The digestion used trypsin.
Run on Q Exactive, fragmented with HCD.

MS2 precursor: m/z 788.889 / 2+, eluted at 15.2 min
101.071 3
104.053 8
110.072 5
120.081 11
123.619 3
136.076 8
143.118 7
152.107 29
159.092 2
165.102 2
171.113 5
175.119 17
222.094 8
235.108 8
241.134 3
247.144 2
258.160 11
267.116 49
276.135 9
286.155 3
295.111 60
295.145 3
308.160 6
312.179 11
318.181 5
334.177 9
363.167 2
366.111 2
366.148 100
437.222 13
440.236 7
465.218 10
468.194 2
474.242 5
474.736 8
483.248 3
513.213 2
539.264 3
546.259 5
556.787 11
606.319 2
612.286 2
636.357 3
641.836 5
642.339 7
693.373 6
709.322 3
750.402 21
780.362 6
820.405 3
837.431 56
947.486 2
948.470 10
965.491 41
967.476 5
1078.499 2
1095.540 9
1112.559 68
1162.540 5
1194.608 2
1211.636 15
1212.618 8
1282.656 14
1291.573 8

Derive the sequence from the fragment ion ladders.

The neutral mass calculated from the precursor m/z 788.889 and charge 2+ is 1575.763 Da.

y ions in order from the C-terminus, measured from water plus a proton (19.018):
y1 175.119: +156.101 = R
y2 312.179: +137.060 = H
y3 440.236: +128.057 = Q
y(n) 636.357: +196.121 = a gap consistent with P + V
y(n) 693.373: +57.016 = G
y(n) 750.402: +57.029 = G
y(n) 837.431: +87.029 = S
y(n) 965.491: +128.060 = Q
y(n) 1112.559: +147.068 = F
y(n) 1211.636: +99.077 = V
y(n) 1282.656: +71.020 = A
Remainder from the last y ion to MH+: 294.11 = a gap consistent with F + M(+15.99), or M + Y

b-ion ladder, read starting at the N-terminus, from a single proton (1.007):
b2 295.111: +294.104 = a gap consistent with F + M(+15.99), or M + Y
b3 366.148: +71.037 = A
b4 465.218: +99.070 = V
b5 612.286: +147.068 = F

Reading, N- to C-terminus: [gap 294.104]AVFQSGG[gap 196.121]QHR (unresolved stretches are given as masses).

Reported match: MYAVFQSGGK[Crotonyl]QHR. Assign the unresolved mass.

294.104 Da is MY, whose residues add up to 294.104.
196.121 Da is K[Crotonyl], whose residues add up to 196.121.
Peptide mass: 1575.762 Da (calculated).

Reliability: 0.99
Labelled peaks:
175.119,y1
312.179,y2
440.236,y3
636.357,y4
693.373,y5
750.402,y6
837.431,y7
965.491,y8
483.248,y8 2+
1112.559,y9
556.787,y9 2+
1211.636,y10
606.319,y10 2+
1282.656,y11
641.836,y11 2+
295.111,b2
366.148,b3
465.218,b4
612.286,b5
820.405,y7-NH3
947.486,y8-H2O
948.470,y8-NH3
474.242,y8-H2O 2+
474.736,y8-NH3 2+
1095.540,y9-NH3
1194.608,y10-NH3
267.116,a2
437.222,a4
143.118,internal-AV-CO
171.113,internal-AV
235.108,internal-YA
247.144,internal-VF
276.135,internal-FQ
318.181,internal-AVF
334.177,internal-YAV
363.167,internal-FQS
101.071,immonium Q
104.053,immonium M
110.072,immonium H
120.081,immonium F
136.076,immonium Y
642.339,y11 2+ 13C